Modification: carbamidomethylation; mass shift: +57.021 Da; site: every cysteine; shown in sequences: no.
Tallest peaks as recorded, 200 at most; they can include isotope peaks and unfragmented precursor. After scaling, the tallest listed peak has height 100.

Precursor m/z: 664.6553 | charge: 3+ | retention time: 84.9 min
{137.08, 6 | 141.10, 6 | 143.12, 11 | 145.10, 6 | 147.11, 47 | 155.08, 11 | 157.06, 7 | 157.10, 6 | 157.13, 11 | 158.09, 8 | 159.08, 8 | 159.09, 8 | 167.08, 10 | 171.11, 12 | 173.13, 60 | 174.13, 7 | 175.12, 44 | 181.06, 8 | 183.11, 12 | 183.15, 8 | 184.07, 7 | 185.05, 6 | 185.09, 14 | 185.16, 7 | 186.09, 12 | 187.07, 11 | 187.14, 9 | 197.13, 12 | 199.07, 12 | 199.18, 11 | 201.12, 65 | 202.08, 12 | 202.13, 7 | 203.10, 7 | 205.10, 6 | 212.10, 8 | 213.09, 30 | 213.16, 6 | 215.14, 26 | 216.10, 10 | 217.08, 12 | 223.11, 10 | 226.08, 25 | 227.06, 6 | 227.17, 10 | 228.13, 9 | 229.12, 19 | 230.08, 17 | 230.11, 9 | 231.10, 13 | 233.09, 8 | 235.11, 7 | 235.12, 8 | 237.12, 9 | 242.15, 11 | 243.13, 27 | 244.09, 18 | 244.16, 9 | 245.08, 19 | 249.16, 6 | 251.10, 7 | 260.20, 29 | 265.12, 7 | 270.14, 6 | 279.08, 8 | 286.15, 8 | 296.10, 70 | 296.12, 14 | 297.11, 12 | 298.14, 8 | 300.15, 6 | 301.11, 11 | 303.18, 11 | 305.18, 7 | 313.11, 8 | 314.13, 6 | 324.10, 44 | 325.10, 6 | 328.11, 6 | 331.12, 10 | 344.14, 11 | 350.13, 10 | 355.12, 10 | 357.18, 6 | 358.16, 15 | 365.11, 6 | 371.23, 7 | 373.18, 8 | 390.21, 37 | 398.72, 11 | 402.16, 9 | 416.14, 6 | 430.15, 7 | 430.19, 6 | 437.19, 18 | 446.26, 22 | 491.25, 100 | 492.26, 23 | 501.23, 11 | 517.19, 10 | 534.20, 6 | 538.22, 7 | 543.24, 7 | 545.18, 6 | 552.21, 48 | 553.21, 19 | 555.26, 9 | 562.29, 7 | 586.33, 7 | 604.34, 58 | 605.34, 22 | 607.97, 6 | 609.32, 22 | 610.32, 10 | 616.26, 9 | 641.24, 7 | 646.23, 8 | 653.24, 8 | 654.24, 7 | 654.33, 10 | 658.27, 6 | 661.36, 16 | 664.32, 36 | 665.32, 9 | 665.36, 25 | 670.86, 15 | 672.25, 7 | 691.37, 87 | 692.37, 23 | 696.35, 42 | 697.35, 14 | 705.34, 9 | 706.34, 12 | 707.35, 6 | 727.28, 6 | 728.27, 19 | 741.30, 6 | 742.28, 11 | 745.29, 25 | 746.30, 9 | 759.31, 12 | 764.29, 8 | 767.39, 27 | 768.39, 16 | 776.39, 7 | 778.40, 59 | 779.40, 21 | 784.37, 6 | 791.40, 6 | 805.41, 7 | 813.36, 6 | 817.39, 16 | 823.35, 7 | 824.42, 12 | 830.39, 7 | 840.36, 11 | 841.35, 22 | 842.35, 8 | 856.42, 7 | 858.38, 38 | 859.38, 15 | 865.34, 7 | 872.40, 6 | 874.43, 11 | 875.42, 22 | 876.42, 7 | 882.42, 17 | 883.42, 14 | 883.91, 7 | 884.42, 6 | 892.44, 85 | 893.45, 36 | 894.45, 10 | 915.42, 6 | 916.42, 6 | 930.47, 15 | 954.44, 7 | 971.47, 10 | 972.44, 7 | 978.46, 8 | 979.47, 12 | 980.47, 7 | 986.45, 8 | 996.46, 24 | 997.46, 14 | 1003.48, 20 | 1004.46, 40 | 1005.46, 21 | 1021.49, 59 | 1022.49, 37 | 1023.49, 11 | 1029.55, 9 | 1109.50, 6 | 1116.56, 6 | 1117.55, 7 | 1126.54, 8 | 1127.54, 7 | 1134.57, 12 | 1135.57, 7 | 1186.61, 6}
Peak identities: 175.12 = y1 +R | 303.18 = y2 +Q | 390.21 = y3 +S | 491.25 = y4 +T | 604.34 = y5 +L | 691.37 = y6 +S | 778.40 = y7 +S | 892.44 = y8 +N | 1021.49 = y9 +E | 1134.57 = y10 +I | 201.12 = b2 +VT | 430.19 = b4 +DN | 501.23 = b5 +A | 616.26 = b6 +D | 745.29 = b7 +E | 858.38 = b8 +L | 971.47 = b9 +I | 158.09 = y1-NH3 | 286.15 = y2-NH3 | 373.18 = y3-NH3 | 586.33 = y5-H2O | 874.43 = y8-H2O | 875.42 = y8-NH3 | 1003.48 = y9-H2O | 1004.46 = y9-NH3 | 1116.56 = y10-H2O | 1117.55 = y10-NH3 | 830.39 = y15-NH3^2+ | 183.11 = b2-H2O | 298.14 = b3-H2O | 727.28 = b7-H2O | 728.27 = b7-NH3 | 840.36 = b8-H2O | 841.35 = b8-NH3 | 954.44 = b9-NH3 | 173.13 = a2 | 159.08 = AD-CO internal | 184.07 = NS-H2O internal | 186.09 = NA internal | 187.07 = AD internal | 187.14 = LT-CO internal | 197.13 = LT-H2O internal | 199.07 = TD-H2O internal | 199.18 = LI-CO internal | 202.08 = NS internal | 215.14 = LT internal | 216.10 = SQ internal | 217.08 = TD internal | 226.08 = EN-H2O internal | 227.06 = DE-H2O internal | 227.17 = LI internal | 230.08 = DN internal | 243.13 = EL internal | 244.09 = EN internal | 245.08 = DE internal | 301.11 = DNA internal | 313.11 = TDN-H2O internal | 331.12 = TDN internal | 357.18 = IEN internal | 358.16 = DEL internal | 402.16 = TDNA internal | 416.14 = DNAD internal | 430.15 = NADE internal | 174.13 = a2 iso1 | 202.13 = b2 iso1 | 492.26 = y4 iso1 | 605.34 = y5 iso1 | 692.37 = y6 iso1 | 746.30 = b7 iso1 | 779.40 = y7 iso1 | 842.35 = b8-NH3 iso1 | 859.38 = b8 iso1 | 876.42 = y8-NH3 iso1 | 893.45 = y8 iso1 | 894.45 = y8 iso2 | 1005.46 = y9-NH3 iso1 | 1022.49 = y9 iso1 | 1023.49 = y9 iso2 | 1135.57 = y10 iso1
Suggested sequence: VTDNADELIENSSLTSQR
Assignment confidence: confident
Alternative assignments: -
Chemical formula: C80H134N24O35
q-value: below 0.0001
Probable co-eluting peptide: CYLDPDTENDASYGELK/3 at m/z 663.95, with 147.11 = y1 | 260.20 = y2 | 324.10 = b2 | 437.19 = b3 | 446.26 = y4 | 552.21 = b4 | 609.32 = y5 | 696.35 = y6 | 764.29 = b6 | 767.39 = y7 | 865.34 = b7 | 882.42 = y8 | 996.46 = y9

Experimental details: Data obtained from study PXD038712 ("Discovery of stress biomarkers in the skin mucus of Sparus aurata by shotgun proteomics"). The origin of the sample is Sparus aurata. Sample conditions: material: skin mucus; treatment: hypoxia. The peptides result from digestion with trypsin. Instrument of acquisition: Q Exactive.